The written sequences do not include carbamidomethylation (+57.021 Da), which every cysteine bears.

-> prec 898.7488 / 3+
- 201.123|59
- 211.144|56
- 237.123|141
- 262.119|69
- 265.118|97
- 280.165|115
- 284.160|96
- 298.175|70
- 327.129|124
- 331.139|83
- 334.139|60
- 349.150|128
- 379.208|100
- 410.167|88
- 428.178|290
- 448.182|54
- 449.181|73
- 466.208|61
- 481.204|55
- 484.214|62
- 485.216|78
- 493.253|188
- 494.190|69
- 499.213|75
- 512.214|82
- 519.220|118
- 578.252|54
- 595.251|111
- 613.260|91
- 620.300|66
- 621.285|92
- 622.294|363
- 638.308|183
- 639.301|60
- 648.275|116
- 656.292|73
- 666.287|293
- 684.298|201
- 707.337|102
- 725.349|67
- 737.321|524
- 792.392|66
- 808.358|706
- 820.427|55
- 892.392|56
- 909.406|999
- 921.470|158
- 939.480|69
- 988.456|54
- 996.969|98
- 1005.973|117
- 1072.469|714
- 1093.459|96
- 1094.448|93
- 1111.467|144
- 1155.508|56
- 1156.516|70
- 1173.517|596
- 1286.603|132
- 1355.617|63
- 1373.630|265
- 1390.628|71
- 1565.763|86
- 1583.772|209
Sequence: GGFSYTAPDNTPISLTYTADENGFR (firm, 99%)
Modified residues: none; Calculated mass: 2693.2245 Da; Error: +0.0 ppm; Backbone bonds with an ion: 16 of 24; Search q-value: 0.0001; Precursor neutral mass: 2693.225 Da; Order not shown by the fragments: G1-F3, P8-T11, P12-I13, G23-R25
Ions assigned: 201.123 -> IS internal, 211.144 -> PI internal, 237.123 -> YT-CO internal, 262.119 -> b3+, 265.118 -> YT internal, 280.165 -> PIS-H2O internal, 298.175 -> PIS internal, 327.129 -> PDN internal, 331.139 -> b4-H2O+, 349.150 -> b4+, 379.208 -> y3+, 428.178 -> PDNT internal, 448.182 -> ENGF internal, 493.253 -> y4+, 512.214 -> b5+, 578.252 -> y10-H2O++, 595.251 -> b6-H2O+, 613.260 -> b6+, 622.294 -> y5+, 666.287 -> b7-H2O+, 684.298 -> b7+, 737.321 -> y6+, 792.392 -> y14++, 808.358 -> y7+, 909.406 -> y8+, 996.969 -> y18-H2O++, 1005.973 -> y18++, 1072.469 -> y9+, 1093.459 -> b11-H2O+, 1094.448 -> b11-NH3+, 1111.467 -> b11+, 1155.508 -> y10-H2O+, 1156.516 -> y10-H2O+ iso1, 1173.517 -> y10+, 1286.603 -> y11+, 1355.617 -> y12-H2O+, 1373.630 -> y12+, 1390.628 -> b14-H2O+, 1565.763 -> y14-H2O+, 1583.772 -> y14+

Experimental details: The analysed material came from Psylliodes chrysocephalus. The sample: material: whole body, adult females (pool of 4). Proteins were subjected to digestion with trypsin. The instrument was Q Exactive, and the fragmentation method was HCD.